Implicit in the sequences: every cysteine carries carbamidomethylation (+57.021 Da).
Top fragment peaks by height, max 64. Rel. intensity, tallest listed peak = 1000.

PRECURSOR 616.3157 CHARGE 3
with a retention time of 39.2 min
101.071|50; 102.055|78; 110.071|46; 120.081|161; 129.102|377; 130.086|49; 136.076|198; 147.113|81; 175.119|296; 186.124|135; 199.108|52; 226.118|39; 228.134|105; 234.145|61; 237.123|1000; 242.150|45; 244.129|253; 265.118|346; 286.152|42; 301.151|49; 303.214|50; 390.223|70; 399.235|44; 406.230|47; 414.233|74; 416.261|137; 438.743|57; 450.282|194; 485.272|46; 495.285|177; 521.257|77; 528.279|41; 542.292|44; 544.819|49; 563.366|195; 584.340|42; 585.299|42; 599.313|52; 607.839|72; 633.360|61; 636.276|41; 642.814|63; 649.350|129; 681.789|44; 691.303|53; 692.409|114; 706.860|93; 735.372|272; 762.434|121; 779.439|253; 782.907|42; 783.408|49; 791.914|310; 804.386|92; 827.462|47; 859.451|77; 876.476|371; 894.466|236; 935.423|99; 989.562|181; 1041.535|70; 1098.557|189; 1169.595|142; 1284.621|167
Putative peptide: TYLGKDAGFDSEIFKR
Reliability: 0.99
Modified residues: none
Mass error: -0.5 ppm
Intensity explained: 62%
Organism: Homo sapiens
Observed mass: 1845.925 Da
Order not fixed by the main ion series: T1-Y2
Fragment ions: 175.12 y1 | 303.21 y2 | 450.28 y3 | 563.37 y4 | 692.41 y5 | 779.44 y6 | 390.22 y6(2+) | 894.47 y7 | 1041.54 y8 | 1098.56 y9 | 1169.60 y10 | 585.30 y10(2+) | 1284.62 y11 | 642.81 y11(2+) | 706.86 y12(2+) | 735.37 y13(2+) | 791.91 y14(2+) | 528.28 y14(3+) | 265.12 b2 | 782.91 y14-H2O(2+) | 783.41 y14-NH3(2+) | 237.12 a2 | 186.12 int. GK | 244.13 int. KD | 301.15 int. GKD | 414.23 int. LGKD | 102.06 E immonium | 120.08 F immonium | 136.08 Y immonium

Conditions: Biological source: Homo sapiens. Sample details: material: right atrium biopsy; clinical group: mitral valve regurgitation; fraction: 11. Protein digestion was performed with trypsin. Fragmentation: HCD; instrument: Q Exactive.